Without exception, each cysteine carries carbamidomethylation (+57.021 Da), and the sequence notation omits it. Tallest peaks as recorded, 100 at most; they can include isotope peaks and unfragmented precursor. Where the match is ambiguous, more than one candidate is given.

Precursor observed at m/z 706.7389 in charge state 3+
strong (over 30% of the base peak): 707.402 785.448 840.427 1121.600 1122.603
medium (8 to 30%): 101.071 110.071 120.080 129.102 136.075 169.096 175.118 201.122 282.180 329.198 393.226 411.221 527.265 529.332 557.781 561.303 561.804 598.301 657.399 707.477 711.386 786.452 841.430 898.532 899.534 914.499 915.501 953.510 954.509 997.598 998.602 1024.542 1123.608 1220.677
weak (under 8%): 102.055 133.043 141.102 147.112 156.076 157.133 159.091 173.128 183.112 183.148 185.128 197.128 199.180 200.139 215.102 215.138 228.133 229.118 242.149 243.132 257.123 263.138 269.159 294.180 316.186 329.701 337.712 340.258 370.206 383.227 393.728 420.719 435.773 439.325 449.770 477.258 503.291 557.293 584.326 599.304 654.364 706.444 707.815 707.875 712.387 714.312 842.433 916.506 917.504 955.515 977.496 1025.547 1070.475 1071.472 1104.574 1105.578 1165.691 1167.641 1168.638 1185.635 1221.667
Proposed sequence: KISSIQQIVPALELANTHR
Confidence: very high, 99%
Modified residues: none; Monoisotopic mass: 2117.1957 Da; Mass error: -0.4 ppm; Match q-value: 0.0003; Protein: 60 kDa heat shock protein, mitochondrial-like (LOC116296731, A0A6P8HZE9); Observed mass: 2117.195 Da
Marked peaks: y1 at 175.12, y4 at 527.27, y5 at 598.30, y6 at 711.39, y7 at 840.43, y7^2+ at 420.72, y8 at 953.51, y8^2+ at 477.26, y9 at 1024.54, y10 at 1121.60, y10^2+ at 561.30, y11 at 1220.68, b5 at 529.33, b6^2+ at 329.20, b7 at 785.45, b7^2+ at 393.23, b8 at 898.53, b8^2+ at 449.77, b9 at 997.60, b11 at 1165.69, y10-NH3 at 1104.57, internal-PA-CO at 141.10, internal-AL-CO at 157.13, internal-PA at 169.10, internal-IS-CO at 173.13, internal-IS-H2O at 183.11, internal-AL at 185.13, internal-VP at 197.13, internal-IS at 201.12, internal-LE-CO at 215.14, internal-IQ at 242.15, internal-LE at 243.13, internal-QQ at 257.12, internal-PAL at 282.18, internal-IQQ at 370.21, internal-PALE at 411.22, imm. Q at 101.07, imm. E at 102.06, imm. H at 110.07, b6^2+ 13C at 329.70, b7^2+ 13C at 393.73, y10^2+ 13C at 561.80, y5 13C at 599.30, y6 13C at 712.39, b7 13C at 786.45, y7 13C at 841.43, y7 13C2 at 842.43, b8 13C at 899.53, y8 13C at 954.51, y8 13C2 at 955.52, b9 13C at 998.60, y9 13C at 1025.55, y10-NH3 13C at 1105.58, y10 13C at 1122.60, y10 13C2 at 1123.61

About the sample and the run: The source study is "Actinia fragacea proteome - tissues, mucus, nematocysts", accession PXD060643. The sample analysed here came from Actinia fragacea. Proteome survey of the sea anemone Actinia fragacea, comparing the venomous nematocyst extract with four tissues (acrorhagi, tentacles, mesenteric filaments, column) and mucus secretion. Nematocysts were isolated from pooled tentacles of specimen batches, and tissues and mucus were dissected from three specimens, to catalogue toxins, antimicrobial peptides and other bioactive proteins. Conditions of this sample: extract: SDT buffer protein extract, trypsin digest. The proteins had been digested by trypsin. Source instrument: Q Exactive HF.